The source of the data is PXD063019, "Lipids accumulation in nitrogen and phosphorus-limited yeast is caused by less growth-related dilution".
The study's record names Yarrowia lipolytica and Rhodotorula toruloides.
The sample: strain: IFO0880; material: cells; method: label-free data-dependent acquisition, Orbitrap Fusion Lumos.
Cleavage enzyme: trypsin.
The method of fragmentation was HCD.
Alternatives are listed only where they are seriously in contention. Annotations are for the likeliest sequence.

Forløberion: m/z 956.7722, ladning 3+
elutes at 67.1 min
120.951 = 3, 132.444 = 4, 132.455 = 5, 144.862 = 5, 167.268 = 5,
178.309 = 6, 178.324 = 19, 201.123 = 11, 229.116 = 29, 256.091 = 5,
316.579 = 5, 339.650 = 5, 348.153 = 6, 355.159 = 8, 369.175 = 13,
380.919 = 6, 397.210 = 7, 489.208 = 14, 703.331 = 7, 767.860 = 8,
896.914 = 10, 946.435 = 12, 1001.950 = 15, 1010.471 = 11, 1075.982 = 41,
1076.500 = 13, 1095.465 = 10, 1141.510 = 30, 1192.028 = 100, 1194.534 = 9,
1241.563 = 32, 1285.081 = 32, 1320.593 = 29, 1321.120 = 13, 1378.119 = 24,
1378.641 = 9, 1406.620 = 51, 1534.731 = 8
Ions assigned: y4 = 489.208 | y9 = 1095.465 | y10 = 1194.534 | y12 = 1406.620 | y13 = 1534.731 | y13^2 = 767.860 | y15^2 = 896.914 | y16^2 = 946.435 | y17^2 = 1010.471 | y18^2 = 1075.982 | y19^2 = 1141.510 | y20^2 = 1192.028 | y21^2 = 1241.563 | y22^2 = 1285.081 | y23^2 = 1320.593 | y24^2 = 1378.119 | b2 = 229.116 | b10 = 1076.500 | y17-NH3^2 = 1001.950 | b4-H2O = 369.175 | a2 = 201.123
Best match: IDASVTMMQVEEKPDVTYQDVGGC(nem)K
Assignment confidence: 99%
Modifications: N-ethylmaleimide on C24
Calculated monoisotopic mass: 2867.3027 Da
Share of listed intensity explained: 81%
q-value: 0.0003
Stretches of unproven order: P14-D15, T17-V21, G22-K25